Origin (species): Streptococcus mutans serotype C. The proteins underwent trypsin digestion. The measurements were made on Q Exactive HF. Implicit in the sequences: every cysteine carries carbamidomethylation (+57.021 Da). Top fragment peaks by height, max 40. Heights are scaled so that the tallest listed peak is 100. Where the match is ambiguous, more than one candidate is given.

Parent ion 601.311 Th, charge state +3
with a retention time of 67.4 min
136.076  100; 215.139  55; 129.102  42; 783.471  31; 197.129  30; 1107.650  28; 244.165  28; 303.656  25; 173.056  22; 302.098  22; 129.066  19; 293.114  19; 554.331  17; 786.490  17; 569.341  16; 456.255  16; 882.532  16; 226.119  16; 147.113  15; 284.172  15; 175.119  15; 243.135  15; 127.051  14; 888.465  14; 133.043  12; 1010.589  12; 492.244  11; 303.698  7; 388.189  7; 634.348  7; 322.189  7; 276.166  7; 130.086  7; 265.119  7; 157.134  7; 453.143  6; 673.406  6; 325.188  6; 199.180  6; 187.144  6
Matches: {"EIYECPGAVTLLTAHK": 0.99}
Modified residues: only the fixed ones | Calculated monoisotopic mass: 1800.9080 Da | Share of listed intensity explained: 67% | Backbone bonds with an ion: 10 of 15
What each peak is: 147.113 y1 +K, 284.172 y2 +H, 456.255 y4 +TA, 569.341 y5 +L, 783.471 y7 +TL, 882.532 y8 +V, 1010.589 y10 +GA, 1107.650 y11 +P, 554.331 y11^2, 634.348 y12^2 +C, 243.135 b2 +EI, 129.102 y1-H2O, 130.086 y1-NH3, 276.166 y5-H2O^2, 388.189 b3-H2O, 215.139 a2, 129.066 internal-GA, 226.119 internal-PGA, 265.119 internal-YE-CO, 293.114 internal-YE, 325.188 internal-PGAV, 453.143 internal-YEC, 133.043 imm C(cam), 136.076 imm Y